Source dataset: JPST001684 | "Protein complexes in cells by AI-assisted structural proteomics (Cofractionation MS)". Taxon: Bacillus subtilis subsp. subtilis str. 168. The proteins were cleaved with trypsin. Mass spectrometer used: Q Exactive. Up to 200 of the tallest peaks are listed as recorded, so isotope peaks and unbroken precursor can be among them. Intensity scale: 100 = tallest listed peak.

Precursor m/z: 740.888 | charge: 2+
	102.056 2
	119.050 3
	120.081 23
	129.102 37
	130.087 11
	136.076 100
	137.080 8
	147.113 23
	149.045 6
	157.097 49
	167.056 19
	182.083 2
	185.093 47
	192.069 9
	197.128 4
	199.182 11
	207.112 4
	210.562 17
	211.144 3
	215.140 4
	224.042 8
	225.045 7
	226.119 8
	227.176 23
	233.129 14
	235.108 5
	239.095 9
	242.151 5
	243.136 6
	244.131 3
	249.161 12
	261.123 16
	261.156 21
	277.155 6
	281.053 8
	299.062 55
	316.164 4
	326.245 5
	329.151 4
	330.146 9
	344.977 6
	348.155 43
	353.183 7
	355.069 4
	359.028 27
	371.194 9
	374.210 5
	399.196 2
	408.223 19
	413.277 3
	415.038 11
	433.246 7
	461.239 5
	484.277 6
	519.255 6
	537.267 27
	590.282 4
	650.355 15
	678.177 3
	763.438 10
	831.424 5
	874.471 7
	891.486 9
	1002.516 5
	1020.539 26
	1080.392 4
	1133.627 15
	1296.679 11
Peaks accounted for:
y1	147.113
y2	261.156
y3	408.223
y4	537.267
y5	650.355
y6	763.438
y7	891.486
y8	1020.539
y9	1133.627
y10	1296.679
b2	185.093
b3	348.155
b4	461.239
b5	590.282
b7	831.424
y1-H2O	129.102
y1-NH3	130.087
y2-NH3	244.131
y4-H2O	519.255
y7-NH3	874.471
y8-H2O	1002.516
b3-H2O	330.146
a2	157.097
a4	433.246
int(LI-CO)	199.182
int(LE-CO)	215.140
int(LI)	227.176
int(PY-CO)	233.129
int(QL)	242.151
int(LE)	243.136
int(YL-CO)	249.161
int(PY)	261.123
int(YL)	277.155
int(LEQ-H2O)	353.183
int(LEQ)	371.194
int(PYL)	374.210
int(LEQL)	484.277
imm E	102.056
imm F	120.081
imm Y	136.076
imm Y iso1	137.080
Peptide call: SPYLEQLIEFNK 99%
Formula: C69H105N15O21
Matched intensity: 74%
Protein's organism: Bacillus subtilis
Observed mass: 1479.761 Da
Peptide ends: one end was not made by the enzyme